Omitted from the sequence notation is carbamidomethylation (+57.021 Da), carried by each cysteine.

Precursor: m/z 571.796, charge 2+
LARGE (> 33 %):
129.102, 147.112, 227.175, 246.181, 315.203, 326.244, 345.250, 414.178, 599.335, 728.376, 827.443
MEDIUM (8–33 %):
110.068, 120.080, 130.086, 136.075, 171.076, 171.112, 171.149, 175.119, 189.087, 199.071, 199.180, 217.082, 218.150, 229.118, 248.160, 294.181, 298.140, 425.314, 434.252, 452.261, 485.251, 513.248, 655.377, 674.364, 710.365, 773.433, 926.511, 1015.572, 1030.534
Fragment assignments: 147.112: y1 +K, 218.150: y2 +A, 315.203: y3 +P, 452.261: y4 +H, 599.335: y5 +F, 728.376: y6 +E, 827.443: y7 +V, 926.511: y8 +V, 217.082: b2 +ES, 129.102: y1-H2O, 130.086: y1-NH3, 434.252: y4-H2O, 710.365: y6-H2O, 199.071: b2-H2O, 298.140: b3-H2O, 189.087: a2, 229.118: int(VE), 414.178: int(EFH), 513.248: int(VEFH), 120.080: imm(F)
Interpretation: ESVVEFHPAK
P(correct): 99%
Next best: none
Modifications: none
Elemental formula: C52H79N13O16
Calculated monoisotopic mass: 1141.5768 Da
Matched intensity: 58%
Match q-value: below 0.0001
Neutral mass: 1141.577 Da

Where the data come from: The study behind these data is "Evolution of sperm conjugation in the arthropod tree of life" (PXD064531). Conditions of this sample: organism: Cuerna striata; material: spermatostyles (pooled from several males); extract: SDS-PAGE gel slice, in-gel tryptic digest; fraction: gel slice 3. The peptides come from proteins digested with trypsin. For these measurements the instrument was Orbitrap Fusion Lumos.